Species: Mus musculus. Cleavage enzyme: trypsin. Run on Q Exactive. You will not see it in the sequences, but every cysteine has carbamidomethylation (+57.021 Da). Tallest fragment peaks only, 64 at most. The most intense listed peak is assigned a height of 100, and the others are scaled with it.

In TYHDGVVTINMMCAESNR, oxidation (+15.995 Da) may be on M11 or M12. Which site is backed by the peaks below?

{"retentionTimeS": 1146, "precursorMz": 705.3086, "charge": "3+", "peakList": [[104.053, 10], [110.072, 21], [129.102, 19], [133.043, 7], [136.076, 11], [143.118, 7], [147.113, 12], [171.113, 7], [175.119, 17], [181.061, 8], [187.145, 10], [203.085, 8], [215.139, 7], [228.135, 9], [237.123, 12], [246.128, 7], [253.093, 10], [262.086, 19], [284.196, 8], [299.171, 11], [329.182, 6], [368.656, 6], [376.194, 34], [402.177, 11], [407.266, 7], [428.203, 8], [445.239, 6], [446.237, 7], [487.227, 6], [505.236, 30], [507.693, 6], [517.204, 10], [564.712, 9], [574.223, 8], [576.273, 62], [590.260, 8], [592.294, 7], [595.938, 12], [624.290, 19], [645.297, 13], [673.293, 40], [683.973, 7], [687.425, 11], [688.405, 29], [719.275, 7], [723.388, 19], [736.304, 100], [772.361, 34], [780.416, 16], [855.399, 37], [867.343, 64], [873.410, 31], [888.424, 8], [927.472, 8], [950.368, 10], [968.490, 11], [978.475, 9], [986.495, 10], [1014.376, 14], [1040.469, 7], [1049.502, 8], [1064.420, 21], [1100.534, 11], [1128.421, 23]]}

site: M11 | peptide: TYHDGVVTINM[+15.9949]MCAESNR. The ion evidence from b11^2 at 624.290 and y7 at 867.343 matches a modified M11 and not a modification on M12.

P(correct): 0.99
Assignments: imm(M) (104.05); imm(H) (110.07); imm(C(cam)) (133.04); imm(Y) (136.08); y1 (175.12); internal TI-28 (187.15); internal TI (215.14); internal IN (228.14); a2 (237.12); internal HD (253.09); internal NM[+15.9949] (262.09); internal TIN (329.18); y6^2 (368.66); y3 (376.19); b3 (402.18); b8-18^2 (428.20); y4-18 (487.23); y4 (505.24); y8^2 (507.69); b4 (517.20); y9^2 (564.71); b5 (574.22); y5 (576.27); b11^2 (624.29); a6 (645.30); b6 (673.29); prec-64^3 (683.97); y6-17 (719.28); y6 (736.30); b7 (772.36); b8-18 (855.40); y7 (867.34); b8 (873.41); b9-18 (968.49); b9 (986.50); y8 (1014.38); y9-64 (1064.42); b10 (1100.53); y9 (1128.42)